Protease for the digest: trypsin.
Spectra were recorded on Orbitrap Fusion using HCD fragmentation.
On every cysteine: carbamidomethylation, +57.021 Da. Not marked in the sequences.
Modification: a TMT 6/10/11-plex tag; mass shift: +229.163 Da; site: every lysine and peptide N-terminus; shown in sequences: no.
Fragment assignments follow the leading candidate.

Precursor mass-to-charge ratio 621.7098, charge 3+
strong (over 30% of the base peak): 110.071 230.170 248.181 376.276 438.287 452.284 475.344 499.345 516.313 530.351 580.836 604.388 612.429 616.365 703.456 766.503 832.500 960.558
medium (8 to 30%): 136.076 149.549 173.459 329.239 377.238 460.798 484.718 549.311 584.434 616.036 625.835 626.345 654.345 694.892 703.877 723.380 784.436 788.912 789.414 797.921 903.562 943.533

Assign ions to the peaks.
{"110.071": "imm(H)", "230.170": "whole tag", "329.239": "b(1)", "376.276": "y(1)", "452.284": "b(7)^2", "475.344": "y(2)", "499.345": "b(3)", "516.313": "b(8)^2", "549.311": "y(7)^2", "580.836": "b(9)^2", "584.434": "a(4)", "604.388": "y(3)", "612.429": "b(4)", "616.036": "p-NH3^3", "616.365": "p-NH3^3+i", "626.345": "y(9)^2", "694.892": "b(11)^2", "703.456": "y(4)", "766.503": "b(6)", "832.500": "y(5)", "903.562": "b(7)", "943.533": "y(6)-NH3", "960.558": "y(6)"}

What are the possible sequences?
VIGLPGHQEVEVK - near certain